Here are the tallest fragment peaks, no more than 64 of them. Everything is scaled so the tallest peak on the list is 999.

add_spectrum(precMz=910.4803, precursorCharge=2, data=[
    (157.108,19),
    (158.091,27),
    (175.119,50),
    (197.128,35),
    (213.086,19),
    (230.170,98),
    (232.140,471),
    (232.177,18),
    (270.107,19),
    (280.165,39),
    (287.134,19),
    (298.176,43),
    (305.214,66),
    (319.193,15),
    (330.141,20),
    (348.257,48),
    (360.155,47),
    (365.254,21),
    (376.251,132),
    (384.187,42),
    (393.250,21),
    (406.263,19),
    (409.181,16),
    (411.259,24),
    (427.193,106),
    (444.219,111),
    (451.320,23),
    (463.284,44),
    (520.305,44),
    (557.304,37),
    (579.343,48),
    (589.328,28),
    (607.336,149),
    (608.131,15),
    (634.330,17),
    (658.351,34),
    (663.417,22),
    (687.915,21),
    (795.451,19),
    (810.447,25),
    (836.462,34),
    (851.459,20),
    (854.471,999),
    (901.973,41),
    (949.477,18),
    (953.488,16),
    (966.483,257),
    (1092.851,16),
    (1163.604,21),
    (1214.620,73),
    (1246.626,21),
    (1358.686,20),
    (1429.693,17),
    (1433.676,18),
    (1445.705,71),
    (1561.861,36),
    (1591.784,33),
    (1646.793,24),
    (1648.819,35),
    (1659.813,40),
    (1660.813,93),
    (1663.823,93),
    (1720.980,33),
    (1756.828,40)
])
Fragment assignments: 157.11 y1-H2O | 158.09 y1-NH3 | 175.12 y1 | 197.13 int PV | 213.09 int DP | 232.14 y2 | 270.11 int PDG | 280.17 int PVT-H2O | 298.18 int PVT | 305.21 cleaved tag | 330.14 y3-NH3 | 348.26 a1 | 360.16 int PFD | 376.25 b1 | 411.26 int PVTL | 427.19 y4-NH3 | 444.22 y4 | 463.28 b2 | 520.31 b3 | 557.30 y5 | 579.34 a4 | 589.33 b4-H2O | 607.34 b4 | 658.35 y6 | 836.46 y8-H2O | 851.46 b6 | 854.47 y8 | 901.97 parent-NH3^2+ | 966.48 b7
Peptide candidates:
1) (tmtpro)-ASGSPFDPVTLPDGR [99%]
Modified residues: a TMTpro tag on the N-terminus; Precursor error: +1.3 ppm; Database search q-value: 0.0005; Species: Mus musculus; Measured neutral mass: 1818.946 Da; Termini: one end was not made by the enzyme

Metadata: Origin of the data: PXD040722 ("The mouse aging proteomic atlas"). Material from Mus musculus was analysed. The sample: strain: C57BL/6J; genotype: wild type; mixed in run: ages 6, 15, 24 and 30 months. Digest: trypsin. Note that the instrument was Orbitrap Fusion Lumos.